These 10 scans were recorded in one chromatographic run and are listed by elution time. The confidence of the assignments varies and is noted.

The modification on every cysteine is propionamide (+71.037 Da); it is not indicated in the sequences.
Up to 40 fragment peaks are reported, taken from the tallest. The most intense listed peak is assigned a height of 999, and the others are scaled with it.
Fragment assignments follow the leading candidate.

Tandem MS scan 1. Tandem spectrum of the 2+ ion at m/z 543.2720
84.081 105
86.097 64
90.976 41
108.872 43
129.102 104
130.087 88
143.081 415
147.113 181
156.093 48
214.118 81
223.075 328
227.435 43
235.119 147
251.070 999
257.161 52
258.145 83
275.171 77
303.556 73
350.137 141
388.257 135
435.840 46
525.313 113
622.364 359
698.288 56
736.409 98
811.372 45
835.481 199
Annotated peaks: b2+ (251.070), y5+ (622.364), a2+ (223.075), y7+ (835.481), y1+ (147.113), PH internal (235.119), b3+ (350.137), y3+ (388.257), y4+ (525.313), imm(K-NH3) (84.081), y1-H2O+ (129.102), y6+ (736.409), y1-NH3+ (130.087), y2-NH3+ (258.145), VN internal (214.118), y2+ (275.171), imm(L/I) (86.097), b6+ (698.288), y2-H2O+ (257.161), b7+ (811.372)
Peptide matches:
1. SM(+31.99)VNPHIQK [90%]
Precursor mass error: -3.8 ppm; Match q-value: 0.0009; Source protein: CDGSH iron-sulfur domain-containing protein 1 (CISD1, Q3ZBU2); Neutral mass: 1084.529 Da

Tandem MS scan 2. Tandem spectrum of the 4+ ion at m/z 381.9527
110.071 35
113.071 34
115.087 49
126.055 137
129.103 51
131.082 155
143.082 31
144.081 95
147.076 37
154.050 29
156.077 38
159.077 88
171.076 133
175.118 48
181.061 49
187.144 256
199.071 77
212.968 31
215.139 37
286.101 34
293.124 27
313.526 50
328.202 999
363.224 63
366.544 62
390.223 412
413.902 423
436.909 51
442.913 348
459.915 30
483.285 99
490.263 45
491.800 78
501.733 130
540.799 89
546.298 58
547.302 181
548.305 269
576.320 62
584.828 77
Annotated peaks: y8+++ (328.202), y11+++ (413.902), y10+++ (390.223), y12+++ (442.913), SA-CO internal (131.082), a2+ (171.076), y8-NH3++ (483.285), y9-NH3++ (540.799), SA internal (159.077), y8++ (491.800), y10++ (584.828), b2+ (199.071), y6++ (363.224), y9+++ (366.544), y10-NH3++ (576.320), b2-H2O+ (181.061), AA-CO internal (115.087), y1+ (175.118), b3+ (286.101), AA internal (143.082)
Peptide matches:
1. E(-18.01)SSAADTRPTVRPR [40%]
2. ES(-18.01)SAADTRPTVRPR [40%]
3. ESS(-18.01)AADTRPTVRPR [5%]
The peaks do not settle the modification site.
Source protein: NADH dehydrogenase [ubiquinone] iron-sulfur protein 3, mitochondrial (NDUFS3, P23709); Neutral mass: 1523.782 Da

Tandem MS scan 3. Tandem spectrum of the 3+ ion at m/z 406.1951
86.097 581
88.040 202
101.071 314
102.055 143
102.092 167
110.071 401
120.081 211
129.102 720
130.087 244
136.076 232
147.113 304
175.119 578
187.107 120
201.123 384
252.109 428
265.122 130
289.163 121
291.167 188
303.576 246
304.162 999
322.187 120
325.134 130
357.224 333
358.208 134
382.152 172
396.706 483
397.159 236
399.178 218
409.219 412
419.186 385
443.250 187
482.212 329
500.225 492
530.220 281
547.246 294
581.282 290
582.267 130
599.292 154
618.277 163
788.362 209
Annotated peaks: y2+ (304.162), y1+ (175.119), b4+ (500.225), b2+ (252.109), imm(H) (110.071), y3+ (419.186), TV internal (201.123), b4-H2O+ (482.212), imm(Q) (101.071), y4+ (547.246), b5-H2O+ (581.282), y4-NH3+ (530.220), b3+ (399.178), imm(F) (120.081), b3-NH3+ (382.152), y5+ (618.277), b5+ (599.292), imm(E) (102.055), y4-H2O++ (265.122), b5-NH3+ (582.267)
Peptide matches:
1. NHFTVAQN(+0.98)ER [99%]
Precursor mass error: +0.2 ppm; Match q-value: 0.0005; Neutral mass: 1215.563 Da

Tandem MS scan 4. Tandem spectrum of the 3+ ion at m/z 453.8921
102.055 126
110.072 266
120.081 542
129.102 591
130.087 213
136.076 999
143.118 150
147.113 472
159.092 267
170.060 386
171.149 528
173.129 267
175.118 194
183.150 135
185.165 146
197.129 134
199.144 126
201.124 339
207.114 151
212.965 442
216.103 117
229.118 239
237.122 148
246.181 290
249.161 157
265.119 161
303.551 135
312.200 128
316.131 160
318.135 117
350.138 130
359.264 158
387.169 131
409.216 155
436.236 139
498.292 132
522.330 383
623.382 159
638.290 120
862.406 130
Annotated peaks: imm(Y) (136.076), y1-H2O+ (129.102), y1+ (147.113), y4+ (522.330), y2+ (246.181), imm(W) (159.092), y1-NH3+ (130.087), b2+ (316.131), y5+ (623.382), y3+ (359.264), b3+ (387.169), AYD internal (350.138), imm(E) (102.055)
Peptide matches:
1. WEAYDATYLVK at M+1 [99%]
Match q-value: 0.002; Source protein: S-formylglutathione hydrolase (ESD, Q08E20); Neutral mass: 1358.654 Da (M+1 peak)

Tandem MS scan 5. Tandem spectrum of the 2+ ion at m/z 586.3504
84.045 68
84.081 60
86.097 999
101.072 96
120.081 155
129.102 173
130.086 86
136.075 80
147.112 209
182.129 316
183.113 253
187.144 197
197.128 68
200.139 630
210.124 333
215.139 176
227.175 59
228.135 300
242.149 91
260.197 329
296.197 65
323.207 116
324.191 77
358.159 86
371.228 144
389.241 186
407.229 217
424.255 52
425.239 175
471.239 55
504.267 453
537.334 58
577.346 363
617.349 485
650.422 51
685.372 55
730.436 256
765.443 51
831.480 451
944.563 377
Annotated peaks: imm(L/I) (86.097), a2+ (200.139), y5+ (617.349), y4+ (504.267), y7+ (831.480), y8+ (944.563), p-H2O++ (577.346), b2-H2O+ (210.124), y2+ (260.197), b2+ (228.135), y6+ (730.436), y1+ (147.112), IT-CO internal (187.144), y3+ (389.241), IT internal (215.139), b4-NH3+ (425.239), y1-H2O+ (129.102), y3-H2O+ (371.228), b3-H2O+ (323.207), a1+ (101.072), LN(+0.98)E internal (358.159), y1-NH3+ (130.086), b3-NH3+ (324.191), imm(E-H2O) (84.045), IT-H2O internal (197.128), imm(K-NH3) (84.081), LL internal (227.175), b5-H2O+ (537.334), b4-H2O+ (424.255), b7-H2O+ (765.443), b6-H2O+ (650.422)
Peptide matches:
1. QVITLLN(+0.98)ELK [99%]
Precursor mass error: +0.2 ppm; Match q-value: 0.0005; Source protein: Acetyl-CoA acyltransferase 1 (ACAA1, Q3ZC41); Neutral mass: 1170.686 Da

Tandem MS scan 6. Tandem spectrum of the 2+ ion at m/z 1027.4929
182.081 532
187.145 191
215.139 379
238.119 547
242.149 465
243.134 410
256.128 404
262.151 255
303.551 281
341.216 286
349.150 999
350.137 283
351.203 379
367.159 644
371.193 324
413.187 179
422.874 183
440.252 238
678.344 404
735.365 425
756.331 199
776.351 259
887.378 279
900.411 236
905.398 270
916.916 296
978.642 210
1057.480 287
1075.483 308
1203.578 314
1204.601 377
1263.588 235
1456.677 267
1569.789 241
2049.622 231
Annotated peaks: y3-H2O+ (349.150), y3+ (367.159), GPT-H2O internal (238.119), y1+ (182.081), y7+ (735.365), b2+ (243.134), y6+ (678.344), GPT internal (256.128), a2+ (215.139), b10+ (1075.483), b10-H2O+ (1057.480), y3-NH3+ (350.137), b8-H2O+ (887.378), b8+ (905.398), b7+ (776.351), PTIQ internal (440.252)
Peptide matches:
1. EIISEM(+15.99)GELGMLGPTIQGY [90%]
Precursor mass error: -1.7 ppm; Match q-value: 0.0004; Source protein: Glutaryl-CoA dehydrogenase, mitochondrial (GCDH, Q2KHZ9); Neutral mass: 2052.971 Da

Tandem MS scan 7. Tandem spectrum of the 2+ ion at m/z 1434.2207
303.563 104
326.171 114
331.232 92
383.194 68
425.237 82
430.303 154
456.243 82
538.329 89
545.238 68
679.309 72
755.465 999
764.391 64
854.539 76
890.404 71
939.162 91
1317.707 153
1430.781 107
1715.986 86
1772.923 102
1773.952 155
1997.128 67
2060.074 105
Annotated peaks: y7+ (755.465), y4+ (430.303), y12+ (1317.707), VPE internal (326.171), y13+ (1430.781), y19+ (2060.074), y17+ (1772.923), y3+ (331.232), VPEV internal (425.237), y8+ (854.539), b6+ (679.309), b8-H2O+ (890.404), b4-H2O+ (383.194)
Peptide matches:
1. AESIMFQTWGADVINM(+15.99)TTVPEVVLAK at M+1 [90%]
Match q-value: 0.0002; Source protein: S-methyl-5'-thioadenosine phosphorylase (MTAP, Q3MHF7); Neutral mass: 2866.427 Da (M+1 peak)

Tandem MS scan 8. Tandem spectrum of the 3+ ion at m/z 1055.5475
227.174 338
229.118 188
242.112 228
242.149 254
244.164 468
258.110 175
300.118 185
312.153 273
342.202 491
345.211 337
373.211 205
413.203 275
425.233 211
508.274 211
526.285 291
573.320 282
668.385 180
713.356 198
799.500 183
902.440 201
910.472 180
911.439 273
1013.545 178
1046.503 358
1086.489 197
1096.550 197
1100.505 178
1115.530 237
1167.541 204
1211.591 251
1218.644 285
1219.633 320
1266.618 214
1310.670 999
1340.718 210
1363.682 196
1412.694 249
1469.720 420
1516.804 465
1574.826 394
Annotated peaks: y23++ (1310.670), b3+ (342.202), y2+ (244.164), b2+ (227.174), b5-H2O+ (526.285), y21++ (1218.644), y5+ (573.320), b4-H2O+ (425.233), y12+ (1340.718), y3+ (373.211), y7+ (799.500), y6-H2O+ (668.385), y16++ (910.472)
Peptide matches:
1. LLDTTPSPVVFCHNDIQEGNILLLSEPK at M+1 [90%]
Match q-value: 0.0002; Source protein: Ethanolamine kinase (CHKB, A0A3Q1MPV1); Neutral mass: 3163.621 Da (M+1 peak)

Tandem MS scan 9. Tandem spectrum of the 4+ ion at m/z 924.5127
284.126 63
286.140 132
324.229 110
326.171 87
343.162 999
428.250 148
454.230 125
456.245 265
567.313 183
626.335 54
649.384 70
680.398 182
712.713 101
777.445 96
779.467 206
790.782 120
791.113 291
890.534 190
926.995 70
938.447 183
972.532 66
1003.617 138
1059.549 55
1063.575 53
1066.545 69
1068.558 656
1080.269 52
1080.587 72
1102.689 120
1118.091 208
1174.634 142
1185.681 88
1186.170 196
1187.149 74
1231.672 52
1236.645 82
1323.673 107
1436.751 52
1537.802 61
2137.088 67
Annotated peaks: b3+ (343.162), y20++ (1068.558), b4+ (456.245), y21++ (1118.091), b7+ (779.467), PVEQL internal (567.313), y8+ (938.447), PVEQLI internal (680.398), a4+ (428.250), y22++ (1174.634), PVEQ internal (454.230), IPL internal (324.229), y12+ (1323.673), y20+++ (712.713), PVE internal (326.171), y11+ (1236.645), y17++ (926.995), y9+ (1066.545), PAD internal (284.126), y14+ (1537.802), y20-H2O++ (1059.549), p+++ (1231.672), y13+ (1436.751)
Peptide matches:
1. DINIPLLPVEQLIVPADTTLTLSGLKPDTTYDVK at M+2 [90%]
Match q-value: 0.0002; Source protein: Receptor-type tyrosine-protein phosphatase delta (PTPRD, A0A3Q1LUB1); Neutral mass: 3694.022 Da (M+2 peak)

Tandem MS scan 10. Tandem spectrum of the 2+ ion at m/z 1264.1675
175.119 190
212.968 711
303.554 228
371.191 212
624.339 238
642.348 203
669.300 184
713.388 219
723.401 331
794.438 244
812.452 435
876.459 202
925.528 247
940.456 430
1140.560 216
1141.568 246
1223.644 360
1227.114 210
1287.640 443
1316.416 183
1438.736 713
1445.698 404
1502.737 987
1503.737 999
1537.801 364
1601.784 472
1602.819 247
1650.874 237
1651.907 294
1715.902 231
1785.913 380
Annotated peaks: y14+ isotope (1503.737), y14+ (1502.737), y14-CH4SO+ (1438.736), y15+ (1601.784), y11+ (1287.640), b9+ (812.452), y8+ (940.456), y13+ (1445.698), y17+ (1785.913), y15-CH4SO+ (1537.801), y11-CH4SO+ (1223.644), b8-H2O+ (723.401), b10+ (925.528), y10+ isotope (1141.568), b9-H2O+ (794.438), y16-CH4SO+ (1650.874), y10+ (1140.560), ALDA internal (371.191), y8-CH4SO+ (876.459), y1+ (175.119), y5+ (669.300)
Peptide matches:
1. VALDAASLALVGSAFSISLAEM(+15.99)FAR at M+1 [90%]
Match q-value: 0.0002; Source protein: Solute carrier family 26 member 1 (SLC26A1, A0A3Q1M3P2); Neutral mass: 2526.320 Da (M+1 peak)

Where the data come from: Sampled organism(s): Bos taurus. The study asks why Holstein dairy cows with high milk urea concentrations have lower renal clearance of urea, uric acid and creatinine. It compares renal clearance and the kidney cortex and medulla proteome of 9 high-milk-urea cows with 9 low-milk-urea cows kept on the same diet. The digestion used trypsin. Mass spectrometer: Q Exactive HF.